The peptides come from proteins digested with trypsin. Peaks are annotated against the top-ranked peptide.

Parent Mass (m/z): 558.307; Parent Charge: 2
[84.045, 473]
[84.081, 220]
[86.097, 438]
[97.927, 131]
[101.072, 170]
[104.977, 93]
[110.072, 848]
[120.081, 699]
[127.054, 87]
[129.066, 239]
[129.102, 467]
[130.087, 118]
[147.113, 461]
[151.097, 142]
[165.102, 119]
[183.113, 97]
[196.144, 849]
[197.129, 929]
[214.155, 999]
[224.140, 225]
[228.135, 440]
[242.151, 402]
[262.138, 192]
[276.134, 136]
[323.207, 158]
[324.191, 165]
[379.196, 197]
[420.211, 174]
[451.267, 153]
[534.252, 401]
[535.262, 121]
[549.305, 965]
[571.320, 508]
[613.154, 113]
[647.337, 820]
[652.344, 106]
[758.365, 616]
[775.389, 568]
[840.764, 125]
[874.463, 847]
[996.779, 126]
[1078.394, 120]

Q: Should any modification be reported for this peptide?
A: No, nothing to report.

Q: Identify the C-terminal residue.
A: It is lysine (K).

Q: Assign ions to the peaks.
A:
imm. Q-NH3: 84.045
imm. K-NH3: 84.081
imm. L/I: 86.097
a1+: 101.072
y1-H2O+: 129.102
y1-NH3+: 130.087
y1+: 147.113
a2+: 214.155
b2-H2O+: 224.140
internal VQ: 228.135
b2+: 242.151
y2+: 262.138
b3-H2O+: 323.207
b3-NH3+: 324.191
y7-H2O++: 379.196
y4+: 420.211
b4-H2O+: 451.267
y5+: 534.252
precursor-H2O++: 549.305
y6+: 647.337
y7-NH3+: 758.365
y7+: 775.389
y8+: 874.463

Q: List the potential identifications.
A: QIVQLNGTDK (confidence 0.99)